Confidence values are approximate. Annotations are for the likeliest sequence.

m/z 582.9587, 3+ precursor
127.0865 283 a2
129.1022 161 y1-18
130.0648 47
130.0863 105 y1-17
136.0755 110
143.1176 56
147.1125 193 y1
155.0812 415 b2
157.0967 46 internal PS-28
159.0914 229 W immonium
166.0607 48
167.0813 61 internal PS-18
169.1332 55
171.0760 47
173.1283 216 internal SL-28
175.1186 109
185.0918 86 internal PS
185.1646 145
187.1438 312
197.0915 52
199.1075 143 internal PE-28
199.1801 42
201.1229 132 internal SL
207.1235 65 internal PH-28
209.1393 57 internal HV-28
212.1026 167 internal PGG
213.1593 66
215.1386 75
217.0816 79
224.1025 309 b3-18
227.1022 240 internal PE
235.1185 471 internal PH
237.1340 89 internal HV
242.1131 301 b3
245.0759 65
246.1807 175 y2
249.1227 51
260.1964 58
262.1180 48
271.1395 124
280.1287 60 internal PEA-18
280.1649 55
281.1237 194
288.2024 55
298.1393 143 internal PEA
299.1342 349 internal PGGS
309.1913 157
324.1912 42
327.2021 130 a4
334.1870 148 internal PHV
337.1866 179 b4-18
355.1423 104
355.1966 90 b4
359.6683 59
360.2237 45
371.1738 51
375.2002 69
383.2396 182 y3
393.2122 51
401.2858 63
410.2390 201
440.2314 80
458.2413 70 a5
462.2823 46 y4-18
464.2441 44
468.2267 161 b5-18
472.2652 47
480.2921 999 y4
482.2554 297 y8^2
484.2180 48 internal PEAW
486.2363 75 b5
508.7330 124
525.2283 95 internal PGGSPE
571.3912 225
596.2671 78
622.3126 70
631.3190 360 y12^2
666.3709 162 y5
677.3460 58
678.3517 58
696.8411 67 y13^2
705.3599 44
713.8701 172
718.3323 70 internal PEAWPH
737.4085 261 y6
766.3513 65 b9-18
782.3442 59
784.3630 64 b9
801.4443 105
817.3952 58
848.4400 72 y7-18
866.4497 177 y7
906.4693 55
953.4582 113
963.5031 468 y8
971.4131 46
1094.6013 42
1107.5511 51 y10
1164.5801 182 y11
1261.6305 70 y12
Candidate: GPSLMPGGSPEAWPHVK
Certainty: confident, 99%
Other contenders: none
Modifications: none; Elemental formula: C79H119N21O22S; Matched intensity: 68%; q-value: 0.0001; Organism: Thermoclostridium stercorarium; Observed mass: 1745.854 Da; Stretches of unproven order: G1-P2, G8-S9

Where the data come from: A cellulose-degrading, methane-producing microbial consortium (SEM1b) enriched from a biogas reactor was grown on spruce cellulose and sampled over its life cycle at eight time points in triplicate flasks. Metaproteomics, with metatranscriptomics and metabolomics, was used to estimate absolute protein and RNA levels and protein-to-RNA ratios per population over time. The sample: organism: SEM1b microbial consortium (Ruminiclostridium thermocellum, Coprothermobacter proteolyticus, Methanothermobacter thermautotrophicus and others); material: cells from culture; medium: spruce cellulose medium; time: 18 h. Protein digestion was performed with trypsin. Instrument used: Q Exactive. Fragmentation used: HCD.